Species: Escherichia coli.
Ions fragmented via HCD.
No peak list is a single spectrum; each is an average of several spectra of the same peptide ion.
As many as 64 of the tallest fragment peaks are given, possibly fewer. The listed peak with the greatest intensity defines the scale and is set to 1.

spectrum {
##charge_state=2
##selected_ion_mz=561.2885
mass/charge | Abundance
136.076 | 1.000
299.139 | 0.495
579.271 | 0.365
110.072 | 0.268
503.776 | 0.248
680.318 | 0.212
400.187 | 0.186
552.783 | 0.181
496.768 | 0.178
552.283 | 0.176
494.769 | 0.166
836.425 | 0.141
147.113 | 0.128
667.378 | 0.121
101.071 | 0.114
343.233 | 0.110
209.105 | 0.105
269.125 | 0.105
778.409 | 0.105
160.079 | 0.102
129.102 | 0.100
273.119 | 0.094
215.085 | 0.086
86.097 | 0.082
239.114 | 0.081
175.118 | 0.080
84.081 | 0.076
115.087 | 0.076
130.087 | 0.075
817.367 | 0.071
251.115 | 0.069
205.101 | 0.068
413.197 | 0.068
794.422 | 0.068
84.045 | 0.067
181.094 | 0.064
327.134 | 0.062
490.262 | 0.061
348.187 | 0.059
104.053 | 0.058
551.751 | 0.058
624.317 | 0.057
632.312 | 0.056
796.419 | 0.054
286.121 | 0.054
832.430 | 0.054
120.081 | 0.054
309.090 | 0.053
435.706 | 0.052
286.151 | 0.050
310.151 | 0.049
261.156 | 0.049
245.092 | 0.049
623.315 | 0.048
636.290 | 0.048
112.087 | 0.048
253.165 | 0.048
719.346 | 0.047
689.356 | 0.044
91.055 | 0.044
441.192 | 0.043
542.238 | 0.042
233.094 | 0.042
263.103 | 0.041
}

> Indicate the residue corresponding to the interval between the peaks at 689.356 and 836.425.
The interval measures 147.069 and matches phenylalanine (F), residue mass 147.068.

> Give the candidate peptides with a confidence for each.
ERFQASLRD
How sure: 85%

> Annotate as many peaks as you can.
490.262 -> y4, 689.356 -> y6, 836.425 -> y7, 496.768 -> y8^2, 286.151 -> b2, 632.312 -> b5, 719.346 -> b6, 832.430 -> b7, 494.769 -> b8^2, 273.119 -> y2-17, 269.125 -> b2-17, 552.283 -> parent-18^2, 84.045 -> imm(E-18), 86.097 -> imm(L/I), 101.071 -> imm(Q), 112.087 -> imm(R-17), 120.081 -> imm(F), 552.783 -> parent-18^2 13C